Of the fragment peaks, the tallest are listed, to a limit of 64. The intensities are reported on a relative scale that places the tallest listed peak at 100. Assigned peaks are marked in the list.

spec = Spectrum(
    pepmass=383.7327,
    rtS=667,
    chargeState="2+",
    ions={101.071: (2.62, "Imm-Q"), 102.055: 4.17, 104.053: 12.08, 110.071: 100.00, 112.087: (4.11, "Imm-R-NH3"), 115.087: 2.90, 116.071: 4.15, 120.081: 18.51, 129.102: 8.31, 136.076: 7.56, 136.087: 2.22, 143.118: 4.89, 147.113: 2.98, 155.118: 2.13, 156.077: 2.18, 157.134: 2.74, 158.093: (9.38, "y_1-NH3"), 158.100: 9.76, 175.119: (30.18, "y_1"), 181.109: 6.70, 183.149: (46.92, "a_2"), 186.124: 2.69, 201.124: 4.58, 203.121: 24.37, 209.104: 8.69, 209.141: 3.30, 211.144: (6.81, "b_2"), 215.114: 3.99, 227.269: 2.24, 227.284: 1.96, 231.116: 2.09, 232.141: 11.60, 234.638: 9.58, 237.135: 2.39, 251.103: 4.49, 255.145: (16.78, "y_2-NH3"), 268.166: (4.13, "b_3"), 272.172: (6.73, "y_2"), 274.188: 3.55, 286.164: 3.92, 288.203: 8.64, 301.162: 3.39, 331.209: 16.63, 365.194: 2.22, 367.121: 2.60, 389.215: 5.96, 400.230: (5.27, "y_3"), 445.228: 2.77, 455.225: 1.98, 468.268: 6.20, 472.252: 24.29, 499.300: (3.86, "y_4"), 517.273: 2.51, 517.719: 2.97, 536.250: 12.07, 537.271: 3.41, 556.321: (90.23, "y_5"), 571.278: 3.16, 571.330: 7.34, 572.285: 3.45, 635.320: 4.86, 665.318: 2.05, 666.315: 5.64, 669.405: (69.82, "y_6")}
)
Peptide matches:
1. PLGVQPR (prob. 99%)
PTMs: none; Monoisotopic mass: 765.4497 Da; Precursor error: +1.5 ppm; Intensity explained: 42%; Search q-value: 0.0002; Precursor neutral mass: 765.451 Da; Order not fixed by the main ion series: none

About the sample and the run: Digestion: trypsin. Fragmentation was done with HCD.